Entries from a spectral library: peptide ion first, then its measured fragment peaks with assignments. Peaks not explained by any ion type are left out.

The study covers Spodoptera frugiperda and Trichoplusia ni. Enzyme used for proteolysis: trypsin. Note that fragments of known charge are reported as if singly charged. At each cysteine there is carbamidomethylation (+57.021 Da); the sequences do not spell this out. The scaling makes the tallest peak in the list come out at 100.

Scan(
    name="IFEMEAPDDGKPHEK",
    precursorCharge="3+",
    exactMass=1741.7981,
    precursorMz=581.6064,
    Mz=[120.0810,1022.4903,233.1649,510.2675,129.1024,147.1129,261.1599,130.0864,810.4126,695.3832,110.0716,328.1139,925.4387,547.2692,513.2326,372.1221,1004.4819,1093.5288,332.1275,364.1629,390.1340,413.2149,492.2567],
    rel=[100,92,65,52,45,43,24,22,17,17,14,14,13,13,13,13,12,11,10,10,9,6,6],
    ann=["imm. F","y9","a2","y4","y1-H2O","y1","b2","y1-NH3","y7","y6","imm. H","PDD internal","y8","y10(2+)","PDDGK internal","EME-H2O internal","y9-H2O","y10","MEA internal","PHE internal","EME internal","y3","y4-H2O"]
)
Probability: 0.99

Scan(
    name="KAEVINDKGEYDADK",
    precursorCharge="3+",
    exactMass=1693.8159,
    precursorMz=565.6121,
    Mz=[129.1024,797.3304,147.1129,130.0864,333.1768,262.1398,300.1552,1154.4954,611.2674,136.0758,183.1129,925.4260,1267.5820,448.2046,428.2517,1040.4523,244.1292,312.1539,411.2244,200.1394,1366.6476,329.1814,465.1609,541.3352,770.4021,740.3066,779.3177,400.2561],
    rel=[100,29,27,23,19,17,14,14,12,11,11,10,9,8,8,7,7,6,6,6,5,5,4,4,4,4,4,4],
    ann=["y1-H2O","y7","y1","y1-NH3","y3","y2","AEV internal","y10","y5","imm. Y","b2-NH3","y8","y11","y4","b4","y9","y2-H2O","b3-NH3","b4-NH3","b2","y12","b3","GEYD internal","b5","b7","y6","y7-H2O","a4"]
)
Probability: 0.99